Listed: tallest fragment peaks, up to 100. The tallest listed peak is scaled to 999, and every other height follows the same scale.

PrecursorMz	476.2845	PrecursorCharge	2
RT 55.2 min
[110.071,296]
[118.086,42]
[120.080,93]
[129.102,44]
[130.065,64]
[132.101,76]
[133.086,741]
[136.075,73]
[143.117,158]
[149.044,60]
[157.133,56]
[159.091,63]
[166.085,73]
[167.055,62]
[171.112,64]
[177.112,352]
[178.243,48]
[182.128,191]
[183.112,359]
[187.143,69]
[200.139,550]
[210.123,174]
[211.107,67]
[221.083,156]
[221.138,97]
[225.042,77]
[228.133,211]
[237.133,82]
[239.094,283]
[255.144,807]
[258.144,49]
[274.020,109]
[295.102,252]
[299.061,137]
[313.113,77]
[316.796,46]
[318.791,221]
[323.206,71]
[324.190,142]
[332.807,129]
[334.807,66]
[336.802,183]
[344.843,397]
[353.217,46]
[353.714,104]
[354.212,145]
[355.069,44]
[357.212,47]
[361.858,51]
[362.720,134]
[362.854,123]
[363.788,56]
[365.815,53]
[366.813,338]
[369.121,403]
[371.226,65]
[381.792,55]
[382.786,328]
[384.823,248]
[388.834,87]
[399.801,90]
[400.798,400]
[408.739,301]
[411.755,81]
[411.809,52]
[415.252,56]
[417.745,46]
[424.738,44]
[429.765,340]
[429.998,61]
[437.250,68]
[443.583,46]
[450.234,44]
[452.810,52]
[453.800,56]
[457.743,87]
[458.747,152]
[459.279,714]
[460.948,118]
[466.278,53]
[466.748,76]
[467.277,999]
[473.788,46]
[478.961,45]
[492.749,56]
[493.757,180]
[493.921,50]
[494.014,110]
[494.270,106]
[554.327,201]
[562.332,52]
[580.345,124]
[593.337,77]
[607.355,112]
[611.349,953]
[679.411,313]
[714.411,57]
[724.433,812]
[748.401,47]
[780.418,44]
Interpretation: QVLGSLVHV
Assignment confidence: secure, 99%
Chemical formula: C43H74N12O12
Precursor error: -0.5 ppm
Matched intensity: 40%
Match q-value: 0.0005
From protein: Cocaine esterase (CES2, O00748)
Order not fixed by the main ion series: Q1-V2, S5-L6
Fragment assignments:
immonium H	110.071
y1	118.086
a2	200.139
b2-H2O	210.123
b2-NH3	211.107
b2	228.133
y2-H2O	237.133
y2	255.144
internal LGS	258.144
b3-H2O	323.206
b3-NH3	324.190
y7-H2O++	353.714
y3	354.212
internal VLGS	357.212
y7++	362.720
internal LGSL	371.226
b8-H2O++	408.739
b8++	417.745
internal SLVH	437.250
prec-H2O++	467.277
y5	554.327
b6-H2O	580.345
y6-H2O	593.337
y6	611.349
b7-H2O	679.411
y7	724.433

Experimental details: Material from Homo sapiens was analysed. HLA ligandomics of clear cell renal cell carcinoma tumors, paired non-tumor kidney tissue and benign tissues was used to find tumor-exclusive HLA-presented peptides. These were intersected with ccRCC-enriched pathway genes from transcriptomics to propose immunotherapy targets. Sample conditions: material: tumor tissue; clinical group: clear cell renal cell carcinoma; extract: HLA class I peptides (W6/32 immunoprecipitation). Enzyme field: none; sample not digested. Spectra from LTQ Orbitrap, fragmentation method HCD.